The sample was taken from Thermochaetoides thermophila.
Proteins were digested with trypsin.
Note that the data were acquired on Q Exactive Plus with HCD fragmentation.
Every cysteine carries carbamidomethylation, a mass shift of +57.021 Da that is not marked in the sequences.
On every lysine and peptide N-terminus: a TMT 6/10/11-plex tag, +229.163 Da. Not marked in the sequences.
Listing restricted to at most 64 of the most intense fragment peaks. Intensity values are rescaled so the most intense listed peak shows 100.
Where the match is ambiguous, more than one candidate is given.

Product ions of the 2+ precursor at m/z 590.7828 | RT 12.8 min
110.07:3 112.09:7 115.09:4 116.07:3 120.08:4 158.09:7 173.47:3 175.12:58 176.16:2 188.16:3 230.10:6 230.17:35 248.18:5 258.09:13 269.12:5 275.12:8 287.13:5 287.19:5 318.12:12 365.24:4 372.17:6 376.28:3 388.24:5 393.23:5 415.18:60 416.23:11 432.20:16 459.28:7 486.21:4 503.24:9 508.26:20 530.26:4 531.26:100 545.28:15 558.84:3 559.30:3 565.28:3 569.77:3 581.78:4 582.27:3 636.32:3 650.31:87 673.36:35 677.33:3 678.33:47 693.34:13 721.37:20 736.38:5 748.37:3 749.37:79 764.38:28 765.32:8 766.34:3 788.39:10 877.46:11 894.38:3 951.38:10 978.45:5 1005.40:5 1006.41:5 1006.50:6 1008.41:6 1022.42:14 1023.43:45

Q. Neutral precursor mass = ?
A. Multiplying (m/z − 1.00728) by 2 gives a neutral mass of 1179.551 Da.

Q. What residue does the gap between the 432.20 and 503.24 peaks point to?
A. gap=71.04; residue=alanine (A); residue mass=71.04

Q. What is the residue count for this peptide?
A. Residues: 8.

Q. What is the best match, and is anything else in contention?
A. GEDFAPCR
ID confidence: confident, 99%
Runners-up: none in contention

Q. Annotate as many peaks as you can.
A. [(175.12, "y1"), (432.20, "y3"), (503.24, "y4"), (650.31, "y5"), (894.38, "y7"), (287.19, "b1"), (416.23, "b2"), (531.26, "b3"), (678.33, "b4"), (749.37, "b5"), (158.09, "y1-17"), (318.12, "y2-17"), (415.18, "y3-17"), (486.21, "y4-17"), (388.24, "a2"), (721.37, "a5"), (581.78, "precursor-18^2"), (582.27, "precursor-17^2"), (230.10, "int. PC-28"), (258.09, "int. PC"), (112.09, "Imm-R-17"), (120.08, "Imm-F"), (230.17, "whole tag")]
Likely co-fragmented peptide: YDGAGAIER/2 at m/z 590.81, with b2 508.26, b3 565.28, b4 636.32, y7 673.36, b5 693.34, b6 764.38, y8 788.39, b7 877.46, b8 1006.50